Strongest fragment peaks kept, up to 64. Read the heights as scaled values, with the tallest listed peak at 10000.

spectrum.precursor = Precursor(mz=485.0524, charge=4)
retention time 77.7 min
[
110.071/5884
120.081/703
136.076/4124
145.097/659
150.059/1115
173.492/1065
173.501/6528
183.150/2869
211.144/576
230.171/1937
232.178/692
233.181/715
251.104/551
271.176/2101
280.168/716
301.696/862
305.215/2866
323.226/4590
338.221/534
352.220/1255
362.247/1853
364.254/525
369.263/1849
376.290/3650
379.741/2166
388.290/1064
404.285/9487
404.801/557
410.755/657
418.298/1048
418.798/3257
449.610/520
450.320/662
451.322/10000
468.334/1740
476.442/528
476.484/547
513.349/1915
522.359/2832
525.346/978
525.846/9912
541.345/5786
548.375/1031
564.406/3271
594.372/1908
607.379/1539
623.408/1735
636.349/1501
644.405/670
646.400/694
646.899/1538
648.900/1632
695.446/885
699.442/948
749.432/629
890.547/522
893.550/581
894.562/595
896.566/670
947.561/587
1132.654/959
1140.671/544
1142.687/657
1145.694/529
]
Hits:
#1 [+304.2071]-K[+304.2071]VVDYTTAK[+304.2071] [almost certain, 99%]
PTMs: a TMTpro tag on the N-terminus, a TMTpro tag on K1 and a TMTpro tag on K9; Elemental formula: C70[13C]21H152N14[15N]6O24; Theoretical neutral mass: 1936.1815 Da; Share of listed intensity explained: 34%; Bonds covered: 8 of 8; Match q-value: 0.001; Species: Mus musculus; Precursor neutral mass: 1936.180 Da; Order not fixed by the main ion series: none
Interpreted peaks: 136.076 imm. Y, 305.215 tag ion, 369.263 b1++, 418.798 b2++, 451.322 y1, 468.334 b3++, 522.359 y2, 525.846 b4++, 607.379 b5++, 623.408 y3, 646.400 p+++, 648.900 b6-H2O++

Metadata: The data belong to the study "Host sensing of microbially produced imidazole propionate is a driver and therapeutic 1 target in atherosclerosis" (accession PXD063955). Sample from Mus musculus. Cleavage enzyme: trypsin. MS2 spectra: HCD, acquired on Orbitrap Fusion.